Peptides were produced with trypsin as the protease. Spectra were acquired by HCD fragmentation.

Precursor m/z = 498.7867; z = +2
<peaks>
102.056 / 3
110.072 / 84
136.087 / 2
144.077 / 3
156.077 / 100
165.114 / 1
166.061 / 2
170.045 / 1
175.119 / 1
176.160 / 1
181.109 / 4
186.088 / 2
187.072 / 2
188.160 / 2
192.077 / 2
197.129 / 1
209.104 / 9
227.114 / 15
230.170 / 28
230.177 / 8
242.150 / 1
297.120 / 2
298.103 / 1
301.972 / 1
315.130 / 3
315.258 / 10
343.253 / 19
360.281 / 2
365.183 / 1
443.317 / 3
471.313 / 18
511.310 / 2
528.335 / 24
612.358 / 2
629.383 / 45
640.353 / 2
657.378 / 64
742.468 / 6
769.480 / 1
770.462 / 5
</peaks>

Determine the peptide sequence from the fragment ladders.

Precursor record: m/z 498.7867 | charge 2+ | neutral mass 995.559 Da.

b series read N-terminus first; origin at a proton (1.007):
b1 343.253: +342.246 = L/I with the terminal +229.16
b2 471.313: +128.060 = Q
b3 528.335: +57.022 = G
b4 657.378: +129.043 = E
b5 770.462: +113.084 = L/I
Gap from the last b ion to MH+ - H2O: 208.09 = a gap that fits A + H (order open)

These singly charged ions give only part of the sequence: (tmt)-LQGEL[208.09]. Each L may be isoleucine.

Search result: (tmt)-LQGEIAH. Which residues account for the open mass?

- AH: calculated 208.096, observed 208.09
Peptide mass: 995.560 Da (calculated).

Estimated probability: 99%
Marked peaks: y(1) 156.08, y(2) 227.11, b(1) 343.25, b(2) 471.31, b(3) 528.34, b(4) 657.38, b(5) 770.46, y(2)-H2O 209.10, b(3)-NH3 511.31, b(4)-NH3 640.35, a(1) 315.26, a(2) 443.32, a(4) 629.38, a(5) 742.47, internal-QG 186.09, internal-GE 187.07, internal-QGE-H2O 297.12, internal-QGE 315.13, imm E 102.06, imm H 110.07, tag ion 230.17